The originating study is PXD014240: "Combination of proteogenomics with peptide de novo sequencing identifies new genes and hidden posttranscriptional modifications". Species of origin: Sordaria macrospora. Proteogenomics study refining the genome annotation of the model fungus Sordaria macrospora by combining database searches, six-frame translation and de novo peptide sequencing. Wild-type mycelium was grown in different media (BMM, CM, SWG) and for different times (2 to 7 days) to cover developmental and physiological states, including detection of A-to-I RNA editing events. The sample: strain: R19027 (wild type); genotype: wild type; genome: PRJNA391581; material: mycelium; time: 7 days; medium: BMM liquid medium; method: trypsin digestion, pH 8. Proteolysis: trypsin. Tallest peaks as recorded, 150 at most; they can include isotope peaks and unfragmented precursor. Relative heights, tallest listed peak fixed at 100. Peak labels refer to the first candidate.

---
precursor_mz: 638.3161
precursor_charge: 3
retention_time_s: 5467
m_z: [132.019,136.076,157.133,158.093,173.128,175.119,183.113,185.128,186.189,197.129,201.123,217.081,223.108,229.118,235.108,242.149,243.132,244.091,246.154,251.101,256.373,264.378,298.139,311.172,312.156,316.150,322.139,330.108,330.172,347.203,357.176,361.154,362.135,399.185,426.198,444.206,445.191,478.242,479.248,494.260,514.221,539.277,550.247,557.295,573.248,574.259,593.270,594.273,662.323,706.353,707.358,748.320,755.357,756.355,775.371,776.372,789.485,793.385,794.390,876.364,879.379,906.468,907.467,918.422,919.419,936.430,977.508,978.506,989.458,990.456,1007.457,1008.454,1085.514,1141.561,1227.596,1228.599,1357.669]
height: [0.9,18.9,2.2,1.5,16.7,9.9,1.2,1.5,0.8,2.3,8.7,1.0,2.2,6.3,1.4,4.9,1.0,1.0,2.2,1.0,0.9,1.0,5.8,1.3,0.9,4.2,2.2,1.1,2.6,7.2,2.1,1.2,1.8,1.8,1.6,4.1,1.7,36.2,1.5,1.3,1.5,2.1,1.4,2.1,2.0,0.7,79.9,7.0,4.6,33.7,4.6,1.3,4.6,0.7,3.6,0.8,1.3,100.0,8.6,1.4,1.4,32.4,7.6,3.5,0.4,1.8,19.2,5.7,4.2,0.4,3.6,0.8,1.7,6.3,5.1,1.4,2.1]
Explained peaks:
* 175.119 = y1
* 246.154 = y2
* 347.203 = y3
* 478.242 = y4
* 593.270 = y5
* 706.353 = y6
* 793.385 = y7
* 906.468 = y8
* 977.508 = y9
* 1227.596 = y11
* 242.149 = b3
* 357.176 = b4
* 444.206 = b5
* 557.295 = b6
* 936.430 = b9
* 1007.457 = b10
* 158.093 = y1-NH3
* 330.172 = y3-NH3
* 775.371 = y7-H2O
* 426.198 = b5-H2O
* 539.277 = b6-H2O
* 755.357 = b8-H2O
* 918.422 = b9-H2O
* 989.458 = b10-H2O
* 157.133 = internal-AL-CO
* 173.128 = internal-SI-CO
* 183.113 = internal-SI-H2O
* 185.128 = internal-AL
* 201.123 = internal-SI
* 217.081 = internal-ES
* 223.108 = internal-SY-CO
* 229.118 = internal-LD
* 235.108 = internal-YA
* 243.132 = internal-IE
* 251.101 = internal-SY
* 298.139 = internal-LDS-H2O
* 316.150 = internal-LDS
* 322.139 = internal-SYA
* 445.191 = internal-DSIE
* 136.076 = immonium Y
* 479.248 = y4 iso1
* 594.273 = y5 iso1
* 707.358 = y6 iso1
* 756.355 = b8-H2O iso1
* 776.372 = y7-H2O iso1
* 794.390 = y7 iso1
* 907.467 = y8 iso1
* 919.419 = b9-H2O iso1
* 978.506 = y9 iso1
* 990.456 = b10-H2O iso1
* 1008.454 = b10 iso1
* 1228.599 = y11 iso1
Candidate: GALDSIESYALSIDMTAR
Reliability: near certain
Formula: C81H133N21O30S
Monoisotopic mass: 1911.9248 Da
Mass error: +0.9 ppm
Share of listed intensity explained: 92%
Cleavages seen: 14 of 17
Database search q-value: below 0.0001
Protein match: Fumarylacetoacetase-like C-terminal domain-containing protein (SMACR_02997, A0A8S8ZZJ4)
Taxon: Sordaria macrospora
Precursor neutral mass: 1911.926 Da
Order not shown by the fragments: G1-L3, S8-Y9